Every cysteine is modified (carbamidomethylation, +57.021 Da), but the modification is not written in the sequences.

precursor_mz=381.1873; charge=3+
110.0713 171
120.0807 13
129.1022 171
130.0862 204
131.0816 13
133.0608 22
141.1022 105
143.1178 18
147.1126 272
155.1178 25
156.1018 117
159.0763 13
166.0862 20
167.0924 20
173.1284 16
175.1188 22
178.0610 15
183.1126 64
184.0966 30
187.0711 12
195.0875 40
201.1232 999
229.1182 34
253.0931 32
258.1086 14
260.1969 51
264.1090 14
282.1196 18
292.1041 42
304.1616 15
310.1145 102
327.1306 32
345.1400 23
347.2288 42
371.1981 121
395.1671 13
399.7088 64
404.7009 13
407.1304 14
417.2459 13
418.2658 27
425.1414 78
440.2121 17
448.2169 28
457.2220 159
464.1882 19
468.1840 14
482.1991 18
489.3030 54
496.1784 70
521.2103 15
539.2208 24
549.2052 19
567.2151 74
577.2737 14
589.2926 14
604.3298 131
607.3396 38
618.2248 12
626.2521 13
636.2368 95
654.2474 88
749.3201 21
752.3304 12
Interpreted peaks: imm(H) at 110.0713, y1-H2O at 129.1022, y1-NH3 at 130.0862, internal AS-CO at 131.0816, y1 at 147.1126, internal AS at 159.0763, internal GH-CO at 167.0924, internal DA at 187.0711, internal GH at 195.0875, a2 at 201.1232, b2 at 229.1182, internal HD at 253.0931, internal DAA at 258.1086, y2 at 260.1969, internal DGH at 310.1145, b6++ at 327.1306, internal DAAS at 345.1400, y3 at 347.2288, y7++ at 371.1981, internal HDAA at 395.1671, y8++ at 399.7088, y4 at 418.2658, internal DGHD at 425.1414, y9-H2O++ at 448.2169, y9++ at 457.2220, y5 at 489.3030, y6 at 604.3298
ID: DIDGHDAASIK (99%)
Matched intensity: 71%; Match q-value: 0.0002; Organism: Escherichia coli; Neutral mass: 1140.540 Da

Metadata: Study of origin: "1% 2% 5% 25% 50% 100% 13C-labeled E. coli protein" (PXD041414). The origin of the sample is Escherichia coli. enzyme=trypsin. MS instrument: Orbitrap Fusion | fragmentation: HCD.